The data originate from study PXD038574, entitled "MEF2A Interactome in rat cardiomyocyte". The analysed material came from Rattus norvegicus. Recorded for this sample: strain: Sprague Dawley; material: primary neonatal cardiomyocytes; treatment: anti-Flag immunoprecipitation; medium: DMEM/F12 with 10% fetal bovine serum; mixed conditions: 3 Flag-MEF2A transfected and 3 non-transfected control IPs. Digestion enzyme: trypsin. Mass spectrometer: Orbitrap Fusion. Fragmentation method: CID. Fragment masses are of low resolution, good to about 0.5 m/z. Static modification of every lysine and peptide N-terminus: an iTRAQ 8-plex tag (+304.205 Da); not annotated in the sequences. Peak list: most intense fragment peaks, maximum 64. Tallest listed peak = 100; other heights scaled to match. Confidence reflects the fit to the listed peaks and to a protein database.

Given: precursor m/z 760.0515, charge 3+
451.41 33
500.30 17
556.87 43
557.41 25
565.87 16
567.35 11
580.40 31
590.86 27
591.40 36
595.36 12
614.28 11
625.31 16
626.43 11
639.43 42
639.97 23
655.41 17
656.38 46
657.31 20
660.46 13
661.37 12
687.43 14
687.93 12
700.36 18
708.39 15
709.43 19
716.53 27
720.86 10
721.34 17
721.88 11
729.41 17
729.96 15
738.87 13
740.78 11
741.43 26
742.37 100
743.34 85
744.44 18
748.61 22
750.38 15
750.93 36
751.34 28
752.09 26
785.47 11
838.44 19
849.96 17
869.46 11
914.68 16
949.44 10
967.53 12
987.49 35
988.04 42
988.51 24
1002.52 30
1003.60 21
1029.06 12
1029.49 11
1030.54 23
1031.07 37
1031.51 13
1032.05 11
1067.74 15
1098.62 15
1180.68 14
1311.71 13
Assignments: 451.41 is y1 | 580.40 is y2 | 709.43 is y3 | 838.44 is y4 | 967.53 is y5 | 1098.62 is y6 | 751.34 is b4 | 1067.74 is b7 | 1180.68 is b8 | 590.86 is b8²⁺ | 1311.71 is b9 | 656.38 is b9²⁺ | 720.86 is b10²⁺ | 785.47 is b11²⁺ | 849.96 is b12²⁺ | 914.68 is b13²⁺ | 949.44 is y5-H2O
Best candidate: VAEFTTNLMEEEEK
Match confidence: 90%
Modified residues: only the fixed ones
Mass error: -14.6 ppm
Backbone bonds with an ion: 8 of 13
Source protein: Myosin-9 (Myh9, A0A8J8XU90)
Protein positions: 1022-1035
Organism: Rattus norvegicus
Neutral mass: 2277.133 Da